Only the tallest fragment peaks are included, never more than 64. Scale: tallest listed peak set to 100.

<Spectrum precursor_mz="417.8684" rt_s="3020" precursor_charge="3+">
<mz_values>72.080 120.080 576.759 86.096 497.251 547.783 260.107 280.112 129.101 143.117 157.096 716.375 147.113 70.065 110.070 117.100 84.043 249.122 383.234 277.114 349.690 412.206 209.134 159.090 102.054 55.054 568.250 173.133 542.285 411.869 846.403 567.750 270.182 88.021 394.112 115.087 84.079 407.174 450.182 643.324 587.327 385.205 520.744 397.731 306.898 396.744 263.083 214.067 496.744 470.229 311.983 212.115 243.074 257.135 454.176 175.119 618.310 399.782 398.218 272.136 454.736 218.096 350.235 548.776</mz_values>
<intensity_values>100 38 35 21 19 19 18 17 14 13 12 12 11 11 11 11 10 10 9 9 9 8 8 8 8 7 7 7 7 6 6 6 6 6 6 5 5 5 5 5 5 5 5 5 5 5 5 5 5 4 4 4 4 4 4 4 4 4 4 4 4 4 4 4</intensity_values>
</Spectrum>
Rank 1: VC[+57.0215]FEEGFHVK (secure)
PTMs: carbamidomethylation on C2; Theoretical neutral mass: 1250.5754 Da; Precursor mass error: +6.4 ppm; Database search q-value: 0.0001; Organism: Haloferax mediterranei; Neutral mass: 1250.583 Da; Order not shown by the fragments: G6-F7, H8-V9
Explained peaks: 72.080: imm(V), 120.080: imm(F), 576.759: y(9)^2, 260.107: b(2), 129.101: y(1)-H2O, 716.375: y(6), 147.113: y(1), 110.070: imm(H), 84.043: imm(E-H2O), 383.234: y(3), 349.690: y(6)-H2O^2, 412.206: p-H2O^3 13C, 102.054: imm(E), 568.250: y(9)-NH3^2, 411.869: p-H2O^3, 567.750: y(9)-H2O^2, 84.079: imm(K-NH3), 407.174: b(3), 587.327: y(5), 496.744: y(8)^2

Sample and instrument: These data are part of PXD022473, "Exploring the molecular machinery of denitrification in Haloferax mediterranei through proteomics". The sample is from Haloferax mediterranei ATCC 33500. Conditions of this sample: strain: R-4 (ATCC 33500); material: membrane fraction (detergent micelles); genotype: wild type; treatment: anaerobic with 50 mM nitrate (denitrifying); time: 6 days anaerobic incubation; medium: 20% salt water with 0.5% yeast extract; extract: Triton X-100 solubilised membrane proteins; method: reversed-phase peptide LC, positive ESI QTOF, Auto MS/MS. Digestion protease: trypsin. The spectra were recorded with CID fragmentation.